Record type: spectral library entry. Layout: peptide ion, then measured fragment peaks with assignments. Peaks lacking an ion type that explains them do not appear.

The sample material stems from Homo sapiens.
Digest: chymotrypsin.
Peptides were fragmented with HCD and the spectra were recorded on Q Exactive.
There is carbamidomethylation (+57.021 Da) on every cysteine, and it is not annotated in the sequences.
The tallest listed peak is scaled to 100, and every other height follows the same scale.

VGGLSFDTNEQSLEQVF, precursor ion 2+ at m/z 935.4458
<pre>
[120.081,52%] "F immonium"
[166.086,89%] "y1"
[173.128,27%] "int(LS-CO)"
[183.112,20%] "int(LS-H2O)"
[200.139,46%] "int(QV-CO)"
[201.123,30%] "int(LS)"
[214.118,40%] "b3"
[228.134,41%] "int(QV)"
[240.098,89%] "int(EQ-H2O)"
[243.134,50%] "int(LE)"
[258.109,100%] "int(EQ)"
[265.154,82%] "y2"
[299.207,58%] "a4"
[327.202,38%] "b4"
[330.165,28%] "int(SLE)"
[371.191,30%] "int(LEQ)"
[375.203,39%] "y3-H2O"
[393.213,21%] "y3"
[458.225,35%] "int(EQSL)"
[561.306,28%] "b6"
[676.332,23%] "b7"
[759.366,22%] "b8-H2O"
[1020.458,41%] "b10"
[1131.494,22%] "b11-NH3"
[1148.524,45%] "b11"
[1217.541,97%] "b12-H2O"
[1235.552,42%] "b12"
[1330.627,26%] "b13-H2O"
[1331.616,30%] "b13-NH3"
</pre>
Confidence in the match: very high

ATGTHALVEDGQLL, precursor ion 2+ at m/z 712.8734
<pre>
[132.102,11%] "y1"
[145.097,7%] "a2"
[173.056,12%] "int(DG)"
[173.092,11%] "b2"
[186.087,23%] "int(GQ)"
[245.186,62%] "y2"
[301.114,28%] "int(DGQ)"
[430.156,9%] "int(EDGQ)"
[468.220,12%] "b5"
[498.243,15%] "b10 2+"
[526.757,14%] "b11 2+"
[539.257,25%] "b6"
[590.781,7%] "b12 2+"
[624.349,8%] "a7"
[634.331,7%] "b7-H2O"
[647.325,10%] "b13 2+"
[652.341,48%] "b7"
[733.399,9%] "b8-H2O"
[751.409,71%] "b8"
[880.451,50%] "b9"
[995.477,30%] "b10"
[1052.500,28%] "b11"
[1152.564,10%] "a12"
[1162.547,13%] "b12-H2O"
[1180.559,100%] "b12"
</pre>
Confidence in the match: very high

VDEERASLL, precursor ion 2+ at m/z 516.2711
<pre>
[131.081,31%] "int(AS-CO)"
[132.102,36%] "y1"
[159.076,58%] "int(AS)"
[173.129,9%] "int(SL-CO)"
[187.108,30%] "a2"
[201.123,7%] "int(SL)"
[215.103,37%] "b2"
[245.185,14%] "y2"
[385.174,7%] "b7-H2O 2+"
[559.355,10%] "y5"
[629.291,7%] "b5"
[688.399,23%] "y6"
[759.362,9%] "a7"
[769.348,16%] "b7-H2O"
[787.358,46%] "b7"
[799.428,9%] "y7-H2O"
[817.440,78%] "y7"
[900.440,36%] "b8"
[914.454,8%] "y8-H2O"
[932.467,100%] "y8"
</pre>
Confidence in the match: very high

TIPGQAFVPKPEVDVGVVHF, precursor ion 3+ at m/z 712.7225
<pre>
[120.081,6%] "F immonium"
[155.081,8%] "int(PG)"
[187.144,100%] "a2"
[215.139,21%] "b2"
[226.155,26%] "int(PK)"
[227.102,6%] "int(PE)"
[283.140,34%] "int(PGQ)"
[303.145,38%] "y2"
[354.176,23%] "int(PGQA)"
[402.213,11%] "y3"
[501.245,21%] "int(PGQAF)"
[549.284,15%] "y10 2+"
[558.305,7%] "y5"
[600.312,29%] "int(PGQAFV)"
[641.342,23%] "y18 3+"
[657.368,9%] "y6"
[661.858,23%] "y12 2+"
[772.400,6%] "y7"
[784.928,7%] "y14 2+"
[820.447,13%] "y15 2+"
[912.982,15%] "y17 2+"
[961.512,18%] "y18 2+"
[962.011,28%] "y18 2+ iso1"
[1097.561,28%] "y10"
[1322.709,30%] "y12"
[1421.773,6%] "y13"
</pre>
Confidence in the match: very high

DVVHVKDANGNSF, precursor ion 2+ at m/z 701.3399
<pre>
[120.081,31%] "F immonium"
[166.086,41%] "y1"
[187.108,82%] "a2"
[202.082,15%] "int(NS)"
[215.103,100%] "b2"
[235.107,16%] "y2-H2O"
[237.134,31%] "int(VH)"
[253.118,81%] "y2"
[423.236,20%] "a4"
[451.229,87%] "b4"
[536.247,27%] "y10-NH3 2+"
[544.760,46%] "y10 2+"
[550.298,61%] "b5"
[566.772,21%] "b11-NH3 2+"
[575.286,25%] "b11 2+"
[585.781,17%] "y11-NH3 2+"
[609.796,21%] "b12-H2O 2+"
[610.290,36%] "b12-NH3 2+"
[618.801,22%] "b12 2+"
[692.333,22%] "parent-H2O 2+"
[692.829,46%] "parent-NH3 2+"
[793.418,15%] "b7"
[835.355,16%] "y8-NH3"
[852.383,39%] "y8"
[864.459,20%] "b8"
[934.427,17%] "y9-NH3"
[951.452,35%] "y9"
[978.498,25%] "b9"
[1035.520,21%] "b10"
[1071.487,18%] "y10-NH3"
[1088.510,40%] "y10"
[1132.534,15%] "b11-NH3"
[1149.565,24%] "b11"
</pre>
Confidence in the match: very high